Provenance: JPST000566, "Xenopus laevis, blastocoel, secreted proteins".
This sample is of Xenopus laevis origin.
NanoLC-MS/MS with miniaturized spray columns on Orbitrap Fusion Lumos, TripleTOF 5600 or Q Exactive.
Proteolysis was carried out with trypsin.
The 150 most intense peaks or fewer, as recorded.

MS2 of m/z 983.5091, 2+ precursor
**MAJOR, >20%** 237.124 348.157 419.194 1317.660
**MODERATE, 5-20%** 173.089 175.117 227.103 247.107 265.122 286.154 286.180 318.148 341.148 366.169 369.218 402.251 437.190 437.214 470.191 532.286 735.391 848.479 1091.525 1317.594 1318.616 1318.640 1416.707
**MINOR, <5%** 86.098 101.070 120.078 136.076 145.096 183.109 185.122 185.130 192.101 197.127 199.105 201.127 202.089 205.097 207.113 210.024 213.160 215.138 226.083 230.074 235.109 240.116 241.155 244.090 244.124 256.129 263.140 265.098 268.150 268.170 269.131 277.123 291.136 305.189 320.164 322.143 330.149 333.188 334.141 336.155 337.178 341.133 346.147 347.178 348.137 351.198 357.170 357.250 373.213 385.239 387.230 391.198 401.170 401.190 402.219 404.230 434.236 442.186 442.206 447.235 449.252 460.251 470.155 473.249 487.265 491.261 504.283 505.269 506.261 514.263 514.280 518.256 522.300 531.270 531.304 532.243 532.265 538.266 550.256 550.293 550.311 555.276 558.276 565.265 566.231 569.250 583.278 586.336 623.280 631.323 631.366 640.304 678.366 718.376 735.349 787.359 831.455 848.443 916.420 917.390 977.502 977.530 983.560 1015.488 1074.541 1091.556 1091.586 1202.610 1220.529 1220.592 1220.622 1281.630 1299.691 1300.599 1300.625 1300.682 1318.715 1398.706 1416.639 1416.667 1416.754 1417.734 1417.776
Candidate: TYTALVPENEIGFEVQR - near certain
Modified residues: none | Chemical formula: C88H136N22O29 | Theoretical neutral mass: 1964.9844 Da | Mass error: +9.8 ppm | Bonds covered: 14 of 16 | Residues the ladder does not order: T1-Y2, V15-Q16
Peak labels: L/I immonium (86.10), Q immonium (101.07), Y immonium (136.08), y1 (175.12), int. AL (185.13), int. VP (197.13), int. GF (205.10), int. LV (213.16), int. PE (227.10), a2 (237.12), b2-H2O (247.11), b2 (265.12), int. TAL-H2O (268.17), int. FE (277.12), y2-NH3 (286.15), int. TAL (286.18), int. YTA-H2O (318.15), int. GFE (334.14), int. YTA (336.16), int. PEN (341.15), b3-H2O (348.16), b3 (366.17), y3 (402.25), b4-H2O (419.19), b4 (437.21), int. EIGF (447.24), int. YTAL (449.25), int. PENE (470.19), y4-NH3 (514.26), a5 (522.30), y4 (531.30), b5-H2O (532.29), b5 (550.29), int. PENEI (583.28), b6-H2O (631.37), int. PENEIG (640.30), y5 (678.37), y6-NH3 (718.38), y6 (735.39), y7-NH3 (831.46), y7 (848.48), y8 (977.53), y9-NH3 (1074.54), y9 (1091.56), y10-H2O (1202.61), y10 (1220.59), y11-NH3 (1300.60), y11 (1317.66), y12-H2O (1398.71), y12 (1416.71), b13-H2O (1417.73)